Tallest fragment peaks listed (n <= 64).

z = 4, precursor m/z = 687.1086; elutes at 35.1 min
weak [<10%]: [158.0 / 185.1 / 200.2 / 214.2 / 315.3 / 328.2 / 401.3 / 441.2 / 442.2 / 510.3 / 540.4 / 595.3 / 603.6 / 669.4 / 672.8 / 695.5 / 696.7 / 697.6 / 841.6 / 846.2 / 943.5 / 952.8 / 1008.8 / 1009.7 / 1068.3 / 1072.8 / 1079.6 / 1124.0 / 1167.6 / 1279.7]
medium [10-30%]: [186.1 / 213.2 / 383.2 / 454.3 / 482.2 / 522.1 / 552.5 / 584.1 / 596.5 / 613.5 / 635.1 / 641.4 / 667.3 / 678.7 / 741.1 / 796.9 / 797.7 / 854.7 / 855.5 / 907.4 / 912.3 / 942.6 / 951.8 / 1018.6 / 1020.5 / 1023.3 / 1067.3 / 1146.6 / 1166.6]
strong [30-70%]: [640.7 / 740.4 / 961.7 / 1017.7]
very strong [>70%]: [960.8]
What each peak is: 603.6 [y5] | 740.4 [y6 +H] | 841.6 [y7 +T] | 942.6 [y8 +T] | 1079.6 [y9 +H] | 540.4 [y9++] | 1166.6 [y10 +S] | 584.1 [y10++] | 1279.7 [y11 +L] | 796.9 [y14++ +ISI] | 854.7 [y15++ +D] | 912.3 [y16++ +D] | 960.8 [y17++ +P] | 1017.7 [y18++ +N] | 1067.3 [y19++ +V] | 1124.0 [y20++ +L] | 186.1 [b2 +NA] | 401.3 [b4 +NT] | 613.5 [b6 +VL] | 1008.8 [y18-H2O++] | 383.2 [b4-H2O] | 482.2 [b5-H2O] | 595.3 [b6-H2O] | 695.5 [b7-NH3] | 1020.5 [b10-H2O] | 640.7 [y17+++ or y11++] | 943.5 [y8 13C] | 1167.6 [y10 13C]
Top hit: NANTVLVNPDDISILSHTTHNQTLK
Estimated confidence: secure
Could also be: none found
Error: -1.5 ppm
Backbone bonds with an ion: 16 of 24
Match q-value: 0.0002
Residues whose order the peaks leave open: N1-A2, N3-T4, I12-I14, N21-K25

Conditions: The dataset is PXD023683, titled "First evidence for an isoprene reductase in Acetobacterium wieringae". Pooled cell aggregates bead-beaten, 30 kDa filter washed, FASP with DTT/iodoacetamide and trypsin; nanoLC C18 30 min gradient, Orbitrap Fusion Lumos positive ESI data-dependent acquisition, label-free. Sample details: organism: enrichment culture (Acetobacterium wieringae and Comamonas sp.); material: cells; medium: H2/bicarbonate minimal medium; treatment: no isoprene; time: 10 days. Peptides were generated by digestion with trypsin. Setup: Orbitrap Fusion Lumos, HCD. Fragment masses are of low resolution, good to about 0.5 m/z.